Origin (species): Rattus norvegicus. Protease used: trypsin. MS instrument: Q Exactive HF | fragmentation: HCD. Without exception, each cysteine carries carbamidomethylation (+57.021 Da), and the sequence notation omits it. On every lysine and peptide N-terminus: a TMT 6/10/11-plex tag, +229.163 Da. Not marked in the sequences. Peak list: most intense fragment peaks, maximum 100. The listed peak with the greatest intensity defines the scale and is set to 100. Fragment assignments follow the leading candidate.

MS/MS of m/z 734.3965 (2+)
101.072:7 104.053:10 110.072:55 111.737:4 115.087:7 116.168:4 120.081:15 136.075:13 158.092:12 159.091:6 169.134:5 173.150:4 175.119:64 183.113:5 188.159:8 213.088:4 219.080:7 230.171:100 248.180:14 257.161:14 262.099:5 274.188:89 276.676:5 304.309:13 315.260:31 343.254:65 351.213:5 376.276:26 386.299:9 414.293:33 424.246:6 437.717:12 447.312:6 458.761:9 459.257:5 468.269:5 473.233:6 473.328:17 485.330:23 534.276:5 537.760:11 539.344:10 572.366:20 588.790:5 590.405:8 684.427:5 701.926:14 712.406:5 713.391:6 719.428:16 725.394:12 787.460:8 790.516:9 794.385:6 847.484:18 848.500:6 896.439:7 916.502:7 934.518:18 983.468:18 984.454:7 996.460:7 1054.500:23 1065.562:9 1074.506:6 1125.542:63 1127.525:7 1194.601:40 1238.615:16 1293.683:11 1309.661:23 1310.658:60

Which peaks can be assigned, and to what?
intact tag = 230.171, y(2) = 274.188, b(1) = 343.254, y(1) = 175.119, y(10) = 1125.542, b(9) = 1194.601, b(2) = 414.293, a(1) = 315.260, y(9) = 1054.500, b(3) = 485.330, b(4) = 572.366, b(7) = 934.518, y(8) = 983.468, b(6) = 847.484, b(5) = 719.428, F immonium = 120.081, y(2)-NH3 = 257.161, precursor-H2O^2 = 725.394, y(1)-NH3 = 158.092, b(10) = 1293.683, M immonium = 104.053, b(8) = 1065.562, a(2) = 386.299, b(7)-H2O = 916.502, y(7) = 896.439, Q immonium = 101.072, internal-SM = 219.080, y(4) = 534.276

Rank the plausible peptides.
LAASFQSMEVR
How sure: 99%
Not ruled out: none

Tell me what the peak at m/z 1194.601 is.
m/z 1194.601 corresponds to b(9), i.e. the first 9 residues (LAASFQSME), charge 1+.